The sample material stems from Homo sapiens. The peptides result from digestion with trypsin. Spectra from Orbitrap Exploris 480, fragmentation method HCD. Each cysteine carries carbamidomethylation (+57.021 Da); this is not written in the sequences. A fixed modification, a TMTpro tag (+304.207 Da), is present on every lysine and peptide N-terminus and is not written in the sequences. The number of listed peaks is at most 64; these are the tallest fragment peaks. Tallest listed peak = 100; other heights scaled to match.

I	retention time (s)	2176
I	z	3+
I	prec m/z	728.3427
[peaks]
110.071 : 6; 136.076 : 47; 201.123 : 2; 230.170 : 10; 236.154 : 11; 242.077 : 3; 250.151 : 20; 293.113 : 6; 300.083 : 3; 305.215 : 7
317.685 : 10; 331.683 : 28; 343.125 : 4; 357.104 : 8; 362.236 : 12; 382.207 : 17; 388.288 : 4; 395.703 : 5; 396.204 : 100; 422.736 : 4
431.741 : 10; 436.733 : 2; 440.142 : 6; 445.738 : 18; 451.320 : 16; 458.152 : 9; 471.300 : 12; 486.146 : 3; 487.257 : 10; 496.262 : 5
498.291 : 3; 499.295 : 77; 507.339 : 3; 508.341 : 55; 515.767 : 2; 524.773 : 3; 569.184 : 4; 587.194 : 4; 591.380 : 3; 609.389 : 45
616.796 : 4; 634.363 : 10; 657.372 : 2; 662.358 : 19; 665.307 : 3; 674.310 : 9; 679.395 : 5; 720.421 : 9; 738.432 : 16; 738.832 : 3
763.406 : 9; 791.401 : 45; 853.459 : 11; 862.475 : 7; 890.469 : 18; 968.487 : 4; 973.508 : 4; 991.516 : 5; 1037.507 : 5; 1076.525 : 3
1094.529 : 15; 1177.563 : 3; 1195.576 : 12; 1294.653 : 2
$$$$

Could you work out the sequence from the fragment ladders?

The precursor sits at m/z 728.3427 with charge 3+, so the neutral mass is 2182.006 Da.

y fragments, read from the C-terminus, starting with one water and one proton (19.018):
y1 451.320: +432.302 = K(+304.21)
y2 508.341: +57.021 = G
y3 609.389: +101.048 = T
y4 738.432: +129.043 = E
y5 853.459: +115.027 = D
y6 968.487: +115.028 = D
Mass difference, last y ion to MH+: 1214.53 = an unassigned stretch

The b ladder begins at 1.007 (a proton) and is read from the N-terminus:
b1 362.236: +361.229 = G with the terminal +304.21
b2 499.295: +137.059 = H
b3 662.358: +163.063 = Y
b4 791.401: +129.043 = E
b5 890.469: +99.068 = V
b6 991.516: +101.047 = T

Joining the ladders at b 991.516 and y 968.487: 224.02 = an unassigned stretch

These steps get as far as GHYEVT[224.02 Da]DDETGK, leaving the gaps open.

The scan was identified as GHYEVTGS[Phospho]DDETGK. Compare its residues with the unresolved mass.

Gap 224.02 -> GS[Phospho] (224.020)
Calculated mass 2182.008 Da; observed 2182.006 Da.

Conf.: 99%
Interpreted peaks: imm(H) (110.071), imm(Y) (136.076), VT internal (201.123), b2^2+ (250.151), YE internal (293.113), whole tag (305.215), b3^2+ (331.683), b1 (362.236), b4^2+ (396.204), b5-H2O^2+ (436.733), b5^2+ (445.738), y1 (451.320), a2 (471.300), b6-H2O^2+ (487.257), b6^2+ (496.262), b2 (499.295), y2 (508.341), b7-H2O^2+ (515.767), b7^2+ (524.773), y3-H2O (591.380), y3 (609.389), b9-H3PO4^2+ (616.796), a3 (634.363), b3 (662.358), b10-H3PO4^2+ (674.310), y4-H2O (720.421), y4 (738.432), b11-H3PO4^2+ (738.832), a4 (763.406), b4 (791.401), y5 (853.459), a5 (862.475), b5 (890.469), y6 (968.487), b6-H2O (973.508), b6 (991.516), y7-H3PO4 (1037.507), y8-H3PO4 (1094.529), y9-H3PO4 (1195.576), y10-H3PO4 (1294.653)